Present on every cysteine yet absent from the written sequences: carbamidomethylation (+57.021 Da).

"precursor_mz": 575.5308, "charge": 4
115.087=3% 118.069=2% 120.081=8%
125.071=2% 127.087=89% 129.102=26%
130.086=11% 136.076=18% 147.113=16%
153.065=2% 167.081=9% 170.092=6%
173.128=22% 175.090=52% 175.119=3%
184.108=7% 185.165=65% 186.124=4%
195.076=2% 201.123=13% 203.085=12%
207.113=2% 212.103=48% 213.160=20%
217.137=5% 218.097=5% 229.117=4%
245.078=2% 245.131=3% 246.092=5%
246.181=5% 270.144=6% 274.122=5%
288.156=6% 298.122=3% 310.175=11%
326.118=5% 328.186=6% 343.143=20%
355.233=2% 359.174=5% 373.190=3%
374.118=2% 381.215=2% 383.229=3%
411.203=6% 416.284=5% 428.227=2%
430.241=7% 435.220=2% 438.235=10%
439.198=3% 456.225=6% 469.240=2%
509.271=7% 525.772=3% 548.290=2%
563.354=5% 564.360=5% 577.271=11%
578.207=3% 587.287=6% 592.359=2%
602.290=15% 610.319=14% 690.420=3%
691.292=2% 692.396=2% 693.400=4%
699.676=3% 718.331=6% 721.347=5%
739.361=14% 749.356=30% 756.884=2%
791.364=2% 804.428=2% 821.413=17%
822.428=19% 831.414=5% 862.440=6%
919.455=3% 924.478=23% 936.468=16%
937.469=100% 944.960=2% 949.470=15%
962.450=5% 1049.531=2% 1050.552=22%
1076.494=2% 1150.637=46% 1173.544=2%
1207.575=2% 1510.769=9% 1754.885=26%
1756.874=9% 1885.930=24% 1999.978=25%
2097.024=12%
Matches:
1. AMPNMLMFRPADGKETAGAYK (prob. 99%)
Modified residues: none; Chemical formula: C100H159N27O29S3; Species: Brachypodium distachyon
Fragment annotation: [(175.090, "a(2)"), (1754.885, "y(16)"), (129.102, "y(1)-H2O"), (1999.978, "y(18)"), (1885.930, "y(17)"), (924.478, "y(9)"), (343.143, "MPN internal"), (136.076, "Y immonium"), (821.413, "y(15)++"), (147.113, "y(1)"), (739.361, "y(7)"), (610.319, "y(6)"), (2097.024, "y(19)"), (203.085, "b(2)"), (310.175, "y(2)"), (130.086, "y(1)-NH3"), (438.235, "y(4)"), (1510.769, "y(14)"), (120.081, "F immonium"), (509.271, "y(5)"), (718.331, "b(20)+++"), (456.225, "PNML internal"), (359.174, "NML internal"), (721.347, "y(7)-H2O"), (699.676, "y(19)+++"), (381.215, "y(3)"), (435.220, "MFR internal"), (469.240, "PADGK internal")]

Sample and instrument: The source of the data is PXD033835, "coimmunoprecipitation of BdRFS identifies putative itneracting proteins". In terms of species, the sample is from Brachypodium distachyon. Experimental condition: material: leaf; health: healthy; extract: co-immunoprecipitation eluate, in-gel trypsin digest. Proteins were cut into peptides with trypsin. Tandem mass spectra were obtained on Q Exactive HF. Where isotope peaks gave a fragment's charge, it was converted to its singly charged m/z.